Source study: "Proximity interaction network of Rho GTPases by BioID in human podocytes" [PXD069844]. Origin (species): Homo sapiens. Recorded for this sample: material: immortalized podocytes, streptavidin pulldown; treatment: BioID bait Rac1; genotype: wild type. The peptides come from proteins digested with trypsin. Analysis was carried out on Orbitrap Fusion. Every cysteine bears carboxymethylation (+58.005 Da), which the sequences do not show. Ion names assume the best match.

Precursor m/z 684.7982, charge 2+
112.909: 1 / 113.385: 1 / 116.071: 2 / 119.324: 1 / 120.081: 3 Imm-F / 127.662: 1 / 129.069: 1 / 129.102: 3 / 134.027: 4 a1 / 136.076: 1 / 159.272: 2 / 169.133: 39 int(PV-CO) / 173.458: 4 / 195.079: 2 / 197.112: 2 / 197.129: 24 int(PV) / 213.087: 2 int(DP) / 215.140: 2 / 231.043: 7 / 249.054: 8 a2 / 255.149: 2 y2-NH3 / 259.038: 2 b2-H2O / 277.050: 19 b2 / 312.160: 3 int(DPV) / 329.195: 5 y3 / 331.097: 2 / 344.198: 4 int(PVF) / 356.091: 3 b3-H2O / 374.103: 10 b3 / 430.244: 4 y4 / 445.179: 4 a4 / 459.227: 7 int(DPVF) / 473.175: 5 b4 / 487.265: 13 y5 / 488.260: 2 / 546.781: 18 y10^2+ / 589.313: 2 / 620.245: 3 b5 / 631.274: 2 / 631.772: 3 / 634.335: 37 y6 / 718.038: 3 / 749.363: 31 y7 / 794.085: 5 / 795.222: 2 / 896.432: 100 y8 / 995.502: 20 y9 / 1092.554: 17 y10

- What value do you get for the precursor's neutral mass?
  1367.582 Da = 2 × (m/z − 1.00728).

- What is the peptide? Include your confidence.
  {"CDPVFDFGTGPR": 0.99}